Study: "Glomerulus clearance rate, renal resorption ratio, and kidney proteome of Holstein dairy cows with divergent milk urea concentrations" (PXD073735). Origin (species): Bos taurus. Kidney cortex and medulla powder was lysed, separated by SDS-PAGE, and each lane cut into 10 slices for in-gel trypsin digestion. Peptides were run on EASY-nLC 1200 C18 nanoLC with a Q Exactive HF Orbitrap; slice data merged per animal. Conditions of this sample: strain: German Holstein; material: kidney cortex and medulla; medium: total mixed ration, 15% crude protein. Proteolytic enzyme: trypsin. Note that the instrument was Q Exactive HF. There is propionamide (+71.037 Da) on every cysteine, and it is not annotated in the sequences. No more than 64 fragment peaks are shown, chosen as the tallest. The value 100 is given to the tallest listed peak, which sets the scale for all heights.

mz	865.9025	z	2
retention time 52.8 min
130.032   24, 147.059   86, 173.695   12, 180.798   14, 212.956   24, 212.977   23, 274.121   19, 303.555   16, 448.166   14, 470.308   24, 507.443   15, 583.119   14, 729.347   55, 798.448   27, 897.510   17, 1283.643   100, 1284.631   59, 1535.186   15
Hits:
1) SWCPDCVQAEPVVR (prob. 90%)
Mods: only the fixed ones
Chemical formula: C74H115N21O23S2
Error: -0.7 ppm
Bonds covered: 5 of 13
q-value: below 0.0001
Measured neutral mass: 1729.790 Da
Order not shown by the fragments: S1-W2, P4-C6, Q8-E10, P11-R14
Matched peaks:
130.032   24 ?, 147.059   86 ?, 173.695   12 ?, 180.798   14 ?, 212.956   24 ?, 212.977   23 ?, 274.121   19 b2, 303.555   16 ?, 448.166   14 b3, 470.308   24 y4, 507.443   15 ?, 583.119   14 ?, 729.347   55 y12 2+, 798.448   27 y7, 897.510   17 y8, 1283.643   100 y11, 1284.631   59 ?, 1535.186   15 ?